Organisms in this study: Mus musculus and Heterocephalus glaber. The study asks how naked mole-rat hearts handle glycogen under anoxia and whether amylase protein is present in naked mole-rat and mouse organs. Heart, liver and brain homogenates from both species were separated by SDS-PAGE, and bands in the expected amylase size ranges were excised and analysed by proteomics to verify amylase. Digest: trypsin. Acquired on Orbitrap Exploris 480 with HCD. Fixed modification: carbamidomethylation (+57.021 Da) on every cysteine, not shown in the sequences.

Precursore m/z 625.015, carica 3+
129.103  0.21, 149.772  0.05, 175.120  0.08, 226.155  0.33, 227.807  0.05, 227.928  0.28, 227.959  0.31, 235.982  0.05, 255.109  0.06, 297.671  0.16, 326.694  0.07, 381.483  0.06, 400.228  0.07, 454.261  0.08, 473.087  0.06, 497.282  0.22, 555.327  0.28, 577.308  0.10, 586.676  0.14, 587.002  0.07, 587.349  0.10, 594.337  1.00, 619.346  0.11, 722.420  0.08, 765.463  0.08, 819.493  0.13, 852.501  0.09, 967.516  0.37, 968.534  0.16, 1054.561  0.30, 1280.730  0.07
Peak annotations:
175.120	y1 +R
400.228	y3 +PQ
497.282	y4 +P
594.337	y5 +P
297.671	y5++
722.420	y6 +K
819.493	y7 +P
586.676	y16+++
555.327	b5
326.694	b6++ +P
765.463	b7 +I
852.501	b8 +S
967.516	b9 +D
1054.561	b10 +S
577.308	y5-NH3
255.109	b2-NH3
619.346	prec-NH3+++
226.155	int. PK
Call: DRIVAPISDSPKPPPQR, 99%
Mods: none | Theoretical neutral mass: 1872.0217 Da | Bond coverage: 12 of 16 | Taxon: Heterocephalus glaber | Order taken from the database: R2-A5, P15-Q16